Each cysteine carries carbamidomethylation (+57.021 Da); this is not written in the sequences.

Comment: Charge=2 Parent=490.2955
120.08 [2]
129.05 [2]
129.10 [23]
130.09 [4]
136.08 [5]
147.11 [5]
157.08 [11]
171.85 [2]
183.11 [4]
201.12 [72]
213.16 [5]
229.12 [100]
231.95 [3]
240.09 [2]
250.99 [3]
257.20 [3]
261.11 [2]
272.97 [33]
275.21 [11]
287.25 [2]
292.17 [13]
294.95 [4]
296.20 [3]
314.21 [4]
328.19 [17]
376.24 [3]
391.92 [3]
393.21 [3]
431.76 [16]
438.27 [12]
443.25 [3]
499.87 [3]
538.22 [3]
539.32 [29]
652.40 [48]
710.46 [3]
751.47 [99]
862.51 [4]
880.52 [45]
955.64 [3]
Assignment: VEVLTYKK
Est. probability: 99%
Mods: none
Theoretical neutral mass: 978.5750 Da
Backbone bonds with an ion: 7 of 7
Neutral mass: 978.576 Da
Order not shown by the fragments: none
Ions assigned:
120.08 [2] <none>
129.05 [2] <none>
129.10 [23] <y1-H2O>
130.09 [4] <y1-NH3>
136.08 [5] <immonium Y>
147.11 [5] <y1>
157.08 [11] <none>
171.85 [2] <none>
183.11 [4] <none>
201.12 [72] <a2>
213.16 [5] <VL internal>
229.12 [100] <b2>
231.95 [3] <none>
240.09 [2] <none>
250.99 [3] <none>
257.20 [3] <y2-H2O>
261.11 [2] <none>
272.97 [33] <none>
275.21 [11] <y2>
287.25 [2] <none>
292.17 [13] <YK internal>
294.95 [4] <none>
296.20 [3] <VLT-H2O internal>
314.21 [4] <VLT internal>
328.19 [17] <b3>
376.24 [3] <y6^2+>
391.92 [3] <none>
393.21 [3] <TYK internal>
431.76 [16] <y7-H2O^2+>
438.27 [12] <y3>
443.25 [3] <EVLT internal>
499.87 [3] <none>
538.22 [3] <none>
539.32 [29] <y4>
652.40 [48] <y5>
710.46 [3] <none>
751.47 [99] <y6>
862.51 [4] <y7-H2O>
880.52 [45] <y7>
955.64 [3] <none>

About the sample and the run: The sample under study is from Homo sapiens. Protein digestion was performed with trypsin. Acquired with HCD fragmentation.